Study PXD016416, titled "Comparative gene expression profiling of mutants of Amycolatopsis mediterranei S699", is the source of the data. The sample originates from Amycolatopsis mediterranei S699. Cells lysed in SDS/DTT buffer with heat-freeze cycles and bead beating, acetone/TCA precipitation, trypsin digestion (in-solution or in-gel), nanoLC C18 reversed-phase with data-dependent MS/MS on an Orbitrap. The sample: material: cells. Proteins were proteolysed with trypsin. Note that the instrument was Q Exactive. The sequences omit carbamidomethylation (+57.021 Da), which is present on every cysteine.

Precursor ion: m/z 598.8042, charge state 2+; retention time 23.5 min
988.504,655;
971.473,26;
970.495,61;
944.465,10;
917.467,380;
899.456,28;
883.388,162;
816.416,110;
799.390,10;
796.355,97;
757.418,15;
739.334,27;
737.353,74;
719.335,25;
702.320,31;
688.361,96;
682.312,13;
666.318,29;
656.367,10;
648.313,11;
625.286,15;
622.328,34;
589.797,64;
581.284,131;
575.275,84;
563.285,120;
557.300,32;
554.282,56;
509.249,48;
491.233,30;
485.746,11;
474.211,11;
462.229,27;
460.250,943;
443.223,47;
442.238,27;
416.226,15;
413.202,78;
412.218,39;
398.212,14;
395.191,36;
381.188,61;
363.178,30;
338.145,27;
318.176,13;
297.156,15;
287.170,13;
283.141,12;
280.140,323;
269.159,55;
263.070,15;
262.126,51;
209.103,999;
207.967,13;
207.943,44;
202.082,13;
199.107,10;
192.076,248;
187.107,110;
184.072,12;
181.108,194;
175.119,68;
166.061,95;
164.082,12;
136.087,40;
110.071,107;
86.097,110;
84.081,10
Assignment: AHATQIDPTSR
Match probability: 0.99
PTMs: none | Formula: C49H81N17O18 | Backbone bonds with an ion: 8 of 10 | Taxon: Amycolatopsis mediterranei | Neutral mass: 1195.594 Da | Order taken from the database: P8-S10
Peak annotations: 86.097 -> immonium L/I; 110.071 -> immonium H; 175.119 -> y1; 181.108 -> a2; 199.107 -> internal PT; 209.103 -> b2; 262.126 -> b3-H2O; 280.140 -> b3; 363.178 -> b4-H2O; 381.188 -> b4; 442.238 -> y4-H2O; 443.223 -> y4-NH3; 460.250 -> y4; 485.746 -> y9-H2O^2+; 491.233 -> b5-H2O; 509.249 -> b5; 554.282 -> y10-H2O^2+; 563.285 -> y10^2+; 575.275 -> y5; 589.797 -> parent-H2O^2+; 622.328 -> b6; 688.361 -> y6; 737.353 -> b7; 799.390 -> y7-NH3; 816.416 -> y7; 899.456 -> y8-H2O; 917.467 -> y8; 970.495 -> y9-H2O; 971.473 -> y9-NH3; 988.504 -> y9
Further peaks fit a co-eluting peptide: GGSISGGGYGSGGGK (2+, m/z 599.28): 202.082 -> b3; 318.176 -> y4; 462.229 -> y6; 682.312 -> y8; 739.334 -> y9; 796.355 -> y10; 883.388 -> y11